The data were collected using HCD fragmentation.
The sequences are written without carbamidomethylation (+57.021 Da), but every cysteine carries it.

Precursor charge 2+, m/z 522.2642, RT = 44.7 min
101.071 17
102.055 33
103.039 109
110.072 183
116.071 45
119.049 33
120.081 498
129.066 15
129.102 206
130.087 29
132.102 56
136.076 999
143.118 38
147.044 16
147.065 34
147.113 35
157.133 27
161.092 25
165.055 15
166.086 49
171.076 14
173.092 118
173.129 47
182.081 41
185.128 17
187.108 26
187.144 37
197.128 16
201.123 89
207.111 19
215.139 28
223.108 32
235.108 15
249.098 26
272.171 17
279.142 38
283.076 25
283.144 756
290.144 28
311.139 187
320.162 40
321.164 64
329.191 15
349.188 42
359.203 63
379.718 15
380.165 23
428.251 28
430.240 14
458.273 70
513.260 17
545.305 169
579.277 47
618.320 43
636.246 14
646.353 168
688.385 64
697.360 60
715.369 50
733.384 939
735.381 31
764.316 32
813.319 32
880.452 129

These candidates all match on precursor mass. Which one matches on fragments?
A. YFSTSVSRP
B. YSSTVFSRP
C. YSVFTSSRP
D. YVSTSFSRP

Candidate A, YFSTSVSRP. In terms of matched b and y ions, the counts are 9 for A, 4 for B, 4 for C and 4 for D.

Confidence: secure
Peak assignments: 116.071 is y1; 120.081 is immonium F; 136.076 is immonium Y; 187.108 is int SV; 207.111 is int FS-CO; 235.108 is int FS; 272.171 is y2; 283.144 is a2; 311.139 is b2; 359.203 is y3; 380.165 is b3-H2O; 430.240 is int SVSR; 458.273 is y4; 513.260 is precursor-H2O++; 545.305 is y5; 646.353 is y6; 715.369 is y7-H2O; 733.384 is y7; 880.452 is y8